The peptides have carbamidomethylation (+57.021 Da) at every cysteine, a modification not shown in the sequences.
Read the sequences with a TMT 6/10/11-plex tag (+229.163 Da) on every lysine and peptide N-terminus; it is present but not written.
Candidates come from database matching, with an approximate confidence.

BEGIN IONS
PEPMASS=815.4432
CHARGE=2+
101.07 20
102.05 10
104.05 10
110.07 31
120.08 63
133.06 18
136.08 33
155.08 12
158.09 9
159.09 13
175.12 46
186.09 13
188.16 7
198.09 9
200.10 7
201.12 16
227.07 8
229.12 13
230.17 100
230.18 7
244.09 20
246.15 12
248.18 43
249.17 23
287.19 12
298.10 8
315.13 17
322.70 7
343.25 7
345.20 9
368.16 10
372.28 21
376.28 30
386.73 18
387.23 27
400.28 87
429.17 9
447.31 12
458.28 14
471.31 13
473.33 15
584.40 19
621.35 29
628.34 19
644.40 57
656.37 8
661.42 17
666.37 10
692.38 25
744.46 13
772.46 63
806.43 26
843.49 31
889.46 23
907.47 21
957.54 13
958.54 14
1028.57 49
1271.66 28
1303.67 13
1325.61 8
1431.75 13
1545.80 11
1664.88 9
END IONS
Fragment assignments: 101.07: immonium Q, 120.08: immonium F, 133.06: y1, 229.12: y2-NH3, 230.17: whole tag, 246.15: y2, 287.19: b1, 315.13: int(AQD), 372.28: a2, 400.28: b2, 429.17: int(NAQD), 644.40: b4, 744.46: a5, 772.46: b5, 843.49: b6, 957.54: b7, 958.54: b7+i, 1028.57: b8, 1271.66: b10
Match: GLPFQANAQDIIN
Assignment confidence: 0.99
Other contenders: n/a
Matched intensity: 47%
Bonds covered: 10 of 12
Source protein: G-rich sequence factor 1 (GRSF1, Q12849)
Organism: Homo sapiens
Neutral mass: 1628.872 Da

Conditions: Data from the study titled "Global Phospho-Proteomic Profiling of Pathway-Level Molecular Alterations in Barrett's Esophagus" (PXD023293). The sample derives from Homo sapiens. Sample conditions: material: esophageal biopsy; multiplexed: Barrett's esophagus, paired adjacent normal and non-Barrett's control biopsies. Digest: trypsin. Measurements were performed with Q Exactive HF-X as the instrument. Note that fragments of known charge are reported as if singly charged.